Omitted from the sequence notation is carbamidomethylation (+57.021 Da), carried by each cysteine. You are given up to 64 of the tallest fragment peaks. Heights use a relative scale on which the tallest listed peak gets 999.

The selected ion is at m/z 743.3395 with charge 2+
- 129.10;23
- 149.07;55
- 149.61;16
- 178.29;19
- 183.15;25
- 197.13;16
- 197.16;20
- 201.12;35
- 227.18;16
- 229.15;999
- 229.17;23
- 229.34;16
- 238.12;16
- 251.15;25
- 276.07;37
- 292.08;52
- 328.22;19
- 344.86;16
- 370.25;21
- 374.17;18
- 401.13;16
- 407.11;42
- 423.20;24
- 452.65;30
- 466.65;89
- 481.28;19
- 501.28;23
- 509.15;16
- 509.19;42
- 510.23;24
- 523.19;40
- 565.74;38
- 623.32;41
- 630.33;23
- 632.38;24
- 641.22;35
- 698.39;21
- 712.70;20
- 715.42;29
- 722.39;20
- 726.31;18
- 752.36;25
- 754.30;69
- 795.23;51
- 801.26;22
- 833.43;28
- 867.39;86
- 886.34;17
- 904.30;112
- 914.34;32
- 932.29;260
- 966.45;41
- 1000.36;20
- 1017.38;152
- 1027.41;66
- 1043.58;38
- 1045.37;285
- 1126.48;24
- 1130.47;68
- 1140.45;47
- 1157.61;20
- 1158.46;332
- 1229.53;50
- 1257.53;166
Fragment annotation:
  229.15 y2
  328.22 y3
  292.08 b2
  407.11 b3
  795.23 b7
  932.29 b8
  466.65 b8²⁺
  1045.37 b9
  523.19 b9²⁺
  1158.46 b10
  1257.53 b11
  1140.45 b10-H2O
  904.30 a8
  1017.38 a9
  1130.47 a10
  1229.53 a11
  197.13 internal VP
  227.18 internal LL
  251.15 internal HL
  276.07 internal CD
  423.20 internal GDHL
Sequence: MCDESGDHLLVPL (prob. 0.99)
Mods: only the fixed ones; Share of listed intensity explained: 70%; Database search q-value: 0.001; Protein: Regulator of chromosome condensation (ran-3, Q18211); Protein positions: 346-358; Precursor neutral mass: 1484.664 Da; Order taken from the database: M1-C2, E4-D7, P12-L13

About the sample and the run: organism=Caenorhabditis elegans. Proteolytic enzyme: chymotrypsin.